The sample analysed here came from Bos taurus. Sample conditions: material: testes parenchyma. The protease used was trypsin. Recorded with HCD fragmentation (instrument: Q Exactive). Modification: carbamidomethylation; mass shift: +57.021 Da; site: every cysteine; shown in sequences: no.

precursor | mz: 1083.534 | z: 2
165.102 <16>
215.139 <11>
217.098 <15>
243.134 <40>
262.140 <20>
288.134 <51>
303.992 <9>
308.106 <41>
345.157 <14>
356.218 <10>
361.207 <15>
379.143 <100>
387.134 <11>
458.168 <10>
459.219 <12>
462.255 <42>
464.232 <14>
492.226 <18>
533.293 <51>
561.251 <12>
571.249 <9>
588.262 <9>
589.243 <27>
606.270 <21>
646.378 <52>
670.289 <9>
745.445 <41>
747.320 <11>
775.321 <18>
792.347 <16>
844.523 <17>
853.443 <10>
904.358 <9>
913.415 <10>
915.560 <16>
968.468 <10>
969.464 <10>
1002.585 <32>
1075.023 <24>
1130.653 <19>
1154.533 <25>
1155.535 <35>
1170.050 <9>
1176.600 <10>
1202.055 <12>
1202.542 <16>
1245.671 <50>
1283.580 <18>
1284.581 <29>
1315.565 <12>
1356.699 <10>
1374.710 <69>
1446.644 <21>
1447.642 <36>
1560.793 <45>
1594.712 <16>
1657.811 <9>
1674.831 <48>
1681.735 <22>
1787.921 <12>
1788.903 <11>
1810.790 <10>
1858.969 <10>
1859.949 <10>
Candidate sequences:
  FCALNWEDQSAVVLATVDK, 99%
Mods: only the fixed ones
Chemical formula: C96H148N24O31S
Theoretical neutral mass: 2165.0463 Da
Share of listed intensity explained: 61%
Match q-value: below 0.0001
Protein: Regucalcin (RGN, Q9TTJ5)
Location: 77-95
Peak assignments:
165.102 <16> "?"
215.139 <11> "?"
217.098 <15> "?"
243.134 <40> "?"
262.140 <20> "y2"
288.134 <51> "?"
303.992 <9> "?"
308.106 <41> "b2"
345.157 <14> "int(CAL)"
356.218 <10> "?"
361.207 <15> "y3"
379.143 <100> "b3"
387.134 <11> "?"
458.168 <10> "?"
459.219 <12> "?"
462.255 <42> "y4"
464.232 <14> "a4"
492.226 <18> "b4"
533.293 <51> "y5"
561.251 <12> "?"
571.249 <9> "?"
588.262 <9> "b5-H2O"
589.243 <27> "b5-NH3"
606.270 <21> "b5"
646.378 <52> "y6"
670.289 <9> "?"
745.445 <41> "y7"
747.320 <11> "?"
775.321 <18> "b6-NH3"
792.347 <16> "b6"
844.523 <17> "y8"
853.443 <10> "?"
904.358 <9> "b7-NH3"
913.415 <10> "?"
915.560 <16> "y9"
968.468 <10> "?"
969.464 <10> "?"
1002.585 <32> "y10"
1075.023 <24> "prec-NH3++"
1130.653 <19> "y11"
1154.533 <25> "?"
1155.535 <35> "?"
1170.050 <9> "?"
1176.600 <10> "?"
1202.055 <12> "?"
1202.542 <16> "?"
1245.671 <50> "y12"
1283.580 <18> "?"
1284.581 <29> "?"
1315.565 <12> "?"
1356.699 <10> "y13-H2O"
1374.710 <69> "y13"
1446.644 <21> "?"
1447.642 <36> "?"
1560.793 <45> "y14"
1594.712 <16> "?"
1657.811 <9> "y15-NH3"
1674.831 <48> "y15"
1681.735 <22> "?"
1787.921 <12> "y16"
1788.903 <11> "?"
1810.790 <10> "?"
1858.969 <10> "y17"
1859.949 <10> "?"